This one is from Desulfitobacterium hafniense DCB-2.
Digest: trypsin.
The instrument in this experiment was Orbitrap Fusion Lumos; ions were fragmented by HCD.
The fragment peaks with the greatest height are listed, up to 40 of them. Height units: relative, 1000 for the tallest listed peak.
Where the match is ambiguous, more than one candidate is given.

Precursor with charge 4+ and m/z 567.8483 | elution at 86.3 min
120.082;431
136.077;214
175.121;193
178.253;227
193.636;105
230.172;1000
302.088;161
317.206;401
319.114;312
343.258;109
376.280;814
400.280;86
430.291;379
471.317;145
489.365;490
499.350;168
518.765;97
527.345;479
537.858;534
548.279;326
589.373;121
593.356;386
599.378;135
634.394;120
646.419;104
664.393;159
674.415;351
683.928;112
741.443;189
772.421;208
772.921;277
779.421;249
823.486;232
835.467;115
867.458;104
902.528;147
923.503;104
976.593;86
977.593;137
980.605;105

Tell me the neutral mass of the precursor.
First m/z − 1.00728, then × 4: 2267.364 Da.

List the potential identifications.
(tmt)-SPIFIDVSK(tmt)PHTTIVR
Estimated probability: 99%
Alternative assignments: none

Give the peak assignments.
175.121  y1
589.373  y5
823.486  y7
634.394  y9 2+
683.928  y10 2+
741.443  y11 2+
976.593  y15 2+
317.206  b1
527.345  b3
674.415  b4
902.528  b6
499.350  a3
646.419  a4
120.082  Imm-F
230.172  cleaved tag

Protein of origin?
ATP-dependent endonuclease of the OLD family-like protein (Dhaf_4449, B8FVQ2), residues 332 to 347.

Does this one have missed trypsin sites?
Count: 0.

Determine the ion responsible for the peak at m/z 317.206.
The m/z 317.206 peak is b1, meaning the first residue (S), charge 1+.

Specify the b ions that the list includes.
b1, b3, b4 and b6.